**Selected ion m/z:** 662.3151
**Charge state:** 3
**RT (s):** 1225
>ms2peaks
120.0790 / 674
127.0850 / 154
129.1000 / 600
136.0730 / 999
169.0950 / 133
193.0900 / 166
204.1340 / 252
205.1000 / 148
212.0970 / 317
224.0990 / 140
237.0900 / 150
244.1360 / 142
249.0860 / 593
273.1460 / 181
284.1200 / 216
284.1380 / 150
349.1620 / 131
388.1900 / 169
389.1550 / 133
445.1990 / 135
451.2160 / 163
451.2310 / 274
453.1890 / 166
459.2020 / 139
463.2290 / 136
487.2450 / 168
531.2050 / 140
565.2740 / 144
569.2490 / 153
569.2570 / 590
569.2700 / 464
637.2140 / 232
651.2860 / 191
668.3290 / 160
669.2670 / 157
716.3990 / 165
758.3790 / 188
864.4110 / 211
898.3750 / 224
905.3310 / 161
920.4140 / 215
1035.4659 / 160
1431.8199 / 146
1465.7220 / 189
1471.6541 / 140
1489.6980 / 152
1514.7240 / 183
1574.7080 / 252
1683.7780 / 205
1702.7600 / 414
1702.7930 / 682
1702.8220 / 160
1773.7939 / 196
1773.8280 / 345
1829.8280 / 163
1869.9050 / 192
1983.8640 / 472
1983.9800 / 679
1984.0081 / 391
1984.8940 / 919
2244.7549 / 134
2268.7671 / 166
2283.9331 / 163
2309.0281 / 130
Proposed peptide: NPAQIREMFDDVSYDKG
Chance of being right: 90%
Modified residues: none
Source protein: Endoplasmic reticulum aminopeptidase 1 (ERAP1, Q9NZ08)
Position in protein: 425-441
Matched peaks: 204.1340 -> y2 +KG; 569.2570 -> y5 +SYD; 668.3290 -> y6 +V; 898.3750 -> y8 +DD; 1574.7080 -> y13; 1702.7600 -> y14 +Q; 1773.8280 -> y15 +A; 212.0970 -> b2 +NP; 651.2860 -> y6-NH3; 1984.8940 -> precursor; 120.0790 -> F immonium; 136.0730 -> Y immonium

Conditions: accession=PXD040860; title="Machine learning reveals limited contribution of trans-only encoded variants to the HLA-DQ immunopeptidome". The sample originates from Homo sapiens. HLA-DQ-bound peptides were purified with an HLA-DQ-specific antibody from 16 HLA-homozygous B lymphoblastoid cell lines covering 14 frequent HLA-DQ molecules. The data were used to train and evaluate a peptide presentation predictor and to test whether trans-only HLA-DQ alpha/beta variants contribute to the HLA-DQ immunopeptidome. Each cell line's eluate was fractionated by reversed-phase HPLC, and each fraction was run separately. The sample: run type: fraction series; strain: IHW09061; material: HLA-homozygous B lymphoblastoid cells; medium: RPMI with 15% fetal bovine serum and sodium pyruvate; extract: HLA-DQ-bound peptides (SPVL3 antibody affinity eluate); fraction: RP-HPLC fraction 22. Enzyme: none (no digestion step). Recorded on TripleTOF 5600.